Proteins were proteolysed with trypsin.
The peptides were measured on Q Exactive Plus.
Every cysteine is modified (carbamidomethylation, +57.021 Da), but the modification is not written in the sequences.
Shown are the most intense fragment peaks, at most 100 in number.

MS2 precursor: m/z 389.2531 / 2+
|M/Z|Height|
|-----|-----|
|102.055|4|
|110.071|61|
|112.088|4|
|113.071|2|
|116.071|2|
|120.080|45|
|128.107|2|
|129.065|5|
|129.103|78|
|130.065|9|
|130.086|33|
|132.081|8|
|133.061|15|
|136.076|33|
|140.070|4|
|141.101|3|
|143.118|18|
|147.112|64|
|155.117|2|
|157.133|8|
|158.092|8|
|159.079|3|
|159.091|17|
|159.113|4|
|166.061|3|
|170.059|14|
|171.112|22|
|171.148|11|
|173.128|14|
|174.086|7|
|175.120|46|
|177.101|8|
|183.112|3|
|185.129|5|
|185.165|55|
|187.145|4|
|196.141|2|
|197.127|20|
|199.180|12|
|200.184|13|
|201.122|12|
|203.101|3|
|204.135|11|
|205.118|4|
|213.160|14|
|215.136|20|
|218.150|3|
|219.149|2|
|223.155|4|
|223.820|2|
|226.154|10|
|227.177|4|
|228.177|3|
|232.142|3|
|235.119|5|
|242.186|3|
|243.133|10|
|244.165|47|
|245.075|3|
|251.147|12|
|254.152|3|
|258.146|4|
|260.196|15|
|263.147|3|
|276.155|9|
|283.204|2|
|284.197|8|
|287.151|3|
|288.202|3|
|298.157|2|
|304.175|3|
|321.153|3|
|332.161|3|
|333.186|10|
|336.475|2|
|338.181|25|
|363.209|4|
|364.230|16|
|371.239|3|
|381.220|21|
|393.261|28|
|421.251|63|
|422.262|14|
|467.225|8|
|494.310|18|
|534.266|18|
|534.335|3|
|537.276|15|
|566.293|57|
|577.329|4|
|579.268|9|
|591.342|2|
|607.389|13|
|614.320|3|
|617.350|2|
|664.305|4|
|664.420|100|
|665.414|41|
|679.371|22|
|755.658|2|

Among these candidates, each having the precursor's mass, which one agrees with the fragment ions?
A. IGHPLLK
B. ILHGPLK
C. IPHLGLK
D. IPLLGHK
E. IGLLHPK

Choice E (IGLLHPK). Ion types: b and y; matched: 5 for A, 6 for B, 3 for C, 2 for D and 9 for E.

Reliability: 99%
Assignments: y1 at 147.11, y2 at 244.17, y3 at 381.22, y4 at 494.31, y5 at 607.39, y6 at 664.42, b2 at 171.11, b3 at 284.20, b5 at 534.34, y1-H2O at 129.10, y1-NH3 at 130.09, y2-H2O at 226.15, y3-H2O at 363.21, a2 at 143.12, internal LLH at 364.23, internal GLLH at 421.25, immonium H at 110.07